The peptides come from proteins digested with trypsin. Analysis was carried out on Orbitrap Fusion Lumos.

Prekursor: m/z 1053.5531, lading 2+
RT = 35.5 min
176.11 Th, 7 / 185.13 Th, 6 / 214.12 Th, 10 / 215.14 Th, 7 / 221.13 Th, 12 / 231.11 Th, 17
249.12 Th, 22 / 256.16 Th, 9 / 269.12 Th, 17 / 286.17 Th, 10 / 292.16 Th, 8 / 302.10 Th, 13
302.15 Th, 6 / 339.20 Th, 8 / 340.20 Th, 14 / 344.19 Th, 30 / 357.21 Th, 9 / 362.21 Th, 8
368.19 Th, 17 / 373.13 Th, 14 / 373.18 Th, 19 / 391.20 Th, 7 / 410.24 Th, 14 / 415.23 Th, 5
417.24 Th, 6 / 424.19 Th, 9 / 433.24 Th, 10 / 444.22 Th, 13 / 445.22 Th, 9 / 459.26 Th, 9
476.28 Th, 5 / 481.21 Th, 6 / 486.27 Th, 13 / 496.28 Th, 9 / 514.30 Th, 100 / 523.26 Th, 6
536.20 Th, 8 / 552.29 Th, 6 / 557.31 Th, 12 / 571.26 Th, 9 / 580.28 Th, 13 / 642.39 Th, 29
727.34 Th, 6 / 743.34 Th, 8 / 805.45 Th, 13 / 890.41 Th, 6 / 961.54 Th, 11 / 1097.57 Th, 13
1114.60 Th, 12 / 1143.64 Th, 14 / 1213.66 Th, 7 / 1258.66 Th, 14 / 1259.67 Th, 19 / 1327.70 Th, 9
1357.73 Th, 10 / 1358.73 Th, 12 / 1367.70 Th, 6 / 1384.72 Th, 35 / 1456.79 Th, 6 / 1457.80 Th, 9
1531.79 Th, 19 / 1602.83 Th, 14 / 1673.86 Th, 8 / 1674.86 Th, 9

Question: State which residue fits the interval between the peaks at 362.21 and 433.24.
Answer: gap=71.03; residue=alanine (A); residue mass=71.04

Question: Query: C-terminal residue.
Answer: It is lysine (K).

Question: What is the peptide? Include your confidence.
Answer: FTIAAAFGNVH(+15.99)GVYKPGNVK
Est. probability: 90%

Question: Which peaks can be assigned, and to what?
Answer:
185.13  internal IA
214.12  internal NV
215.14  internal TI
221.13  a2
231.11  b2-H2O
249.12  b2
256.16  internal IAA
269.12  internal PGN
286.17  internal TIA
292.16  internal YK
344.19  b3-H2O
357.21  internal TIAA
362.21  b3
368.19  internal PGNV
415.23  b4-H2O
417.24  y4
424.19  internal GNVH(+15.99)
433.24  b4
486.27  b5-H2O
514.30  y5
557.31  b6-H2O
642.39  y6
805.45  y7
961.54  y9
1097.57  y10-NH3
1114.60  y10
1213.66  y11
1327.70  y12
1367.70  y13-NH3
1384.72  y13
1531.79  y14
1602.83  y15
1673.86  y16
1674.86  y16+i

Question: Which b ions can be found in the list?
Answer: b2, b3 and b4.

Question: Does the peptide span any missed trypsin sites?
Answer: No.

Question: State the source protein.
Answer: Fructose-bisphosphate aldolase (Fjoh_1463, A5FJW7), residues 213 to 232.